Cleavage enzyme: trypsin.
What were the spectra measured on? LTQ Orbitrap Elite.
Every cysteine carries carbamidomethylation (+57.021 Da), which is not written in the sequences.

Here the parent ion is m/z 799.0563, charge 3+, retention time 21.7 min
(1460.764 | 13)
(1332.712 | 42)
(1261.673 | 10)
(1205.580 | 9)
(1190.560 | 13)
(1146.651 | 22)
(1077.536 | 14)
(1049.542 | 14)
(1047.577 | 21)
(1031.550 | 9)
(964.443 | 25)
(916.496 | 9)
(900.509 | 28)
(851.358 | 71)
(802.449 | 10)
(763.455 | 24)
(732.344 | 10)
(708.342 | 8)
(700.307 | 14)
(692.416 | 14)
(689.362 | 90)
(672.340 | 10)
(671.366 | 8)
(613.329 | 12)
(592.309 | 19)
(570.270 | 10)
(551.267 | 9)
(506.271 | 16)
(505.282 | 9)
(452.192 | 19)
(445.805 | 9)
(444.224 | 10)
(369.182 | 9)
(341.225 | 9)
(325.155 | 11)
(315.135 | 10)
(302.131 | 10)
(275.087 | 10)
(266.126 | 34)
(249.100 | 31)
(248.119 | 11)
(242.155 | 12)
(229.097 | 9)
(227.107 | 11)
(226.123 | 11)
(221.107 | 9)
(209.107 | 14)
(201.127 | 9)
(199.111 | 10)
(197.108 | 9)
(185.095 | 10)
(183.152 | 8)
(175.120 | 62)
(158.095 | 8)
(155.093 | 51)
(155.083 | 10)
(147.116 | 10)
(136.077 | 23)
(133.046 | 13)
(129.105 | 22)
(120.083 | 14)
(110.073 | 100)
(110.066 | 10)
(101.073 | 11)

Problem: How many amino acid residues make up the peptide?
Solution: Residue count: 21.

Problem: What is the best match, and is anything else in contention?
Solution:
#1 GRTEYEDILQCNNLPSSATAR: very strong

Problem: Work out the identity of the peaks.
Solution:
  101.07 imm Q
  136.08 imm Y
  158.10 b3++
  175.12 y1
  197.11 b2-NH3
  444.22 b4
  505.28 y5
  592.31 y6
  672.34 y7-NH3
  689.36 y7
  802.45 y8
  851.36 b7
  916.50 y9
  964.44 b8
  1077.54 b9
  1190.56 y11
  1205.58 b10